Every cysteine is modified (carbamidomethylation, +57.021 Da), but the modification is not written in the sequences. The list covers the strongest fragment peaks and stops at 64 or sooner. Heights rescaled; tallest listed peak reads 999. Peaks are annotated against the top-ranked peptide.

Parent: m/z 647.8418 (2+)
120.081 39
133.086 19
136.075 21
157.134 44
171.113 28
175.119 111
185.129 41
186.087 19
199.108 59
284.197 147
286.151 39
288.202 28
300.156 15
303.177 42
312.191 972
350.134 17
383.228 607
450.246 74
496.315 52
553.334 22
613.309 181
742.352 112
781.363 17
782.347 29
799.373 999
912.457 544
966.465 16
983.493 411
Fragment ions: 175.119 y1, 303.177 y2, 450.246 y3, 613.309 y4, 742.352 y5, 799.373 y6, 912.457 y7, 983.493 y8, 199.108 b2, 312.191 b3, 383.228 b4, 496.315 b5, 553.334 b6, 286.151 y2-NH3, 781.363 y6-H2O, 782.347 y6-NH3, 966.465 y8-NH3, 171.113 a2, 284.197 a3, 157.134 internal LA-CO, 185.129 internal LA, 300.156 internal LGE, 350.134 internal GEY, 120.081 imm(F), 136.075 imm(Y)
Potential peptides:
* (fo)-GLLALGEYFQR (prob. 0.90)
Calculated mass: 1293.6717 Da | Mass error: -2.1 ppm | Explained intensity: 99% | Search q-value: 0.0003 | Observed mass: 1293.669 Da | Residues the ladder does not order: G1-L2

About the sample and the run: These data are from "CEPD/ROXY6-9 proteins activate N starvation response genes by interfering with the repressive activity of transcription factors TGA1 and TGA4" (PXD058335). In terms of species, the sample is from Arabidopsis thaliana. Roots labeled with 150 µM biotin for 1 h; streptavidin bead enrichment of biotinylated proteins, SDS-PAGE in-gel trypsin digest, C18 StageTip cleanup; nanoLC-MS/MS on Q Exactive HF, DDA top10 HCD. Sample conditions: strain: Col-0; material: root; treatment: biotin 150 µM, 1 h; extract: streptavidin pull-down of biotinylated proteins. Proteolysis: trypsin. Source instrument: Q Exactive HF. Multiply charged fragments may be listed at their singly charged m/z, since the data were charge-deconvoluted.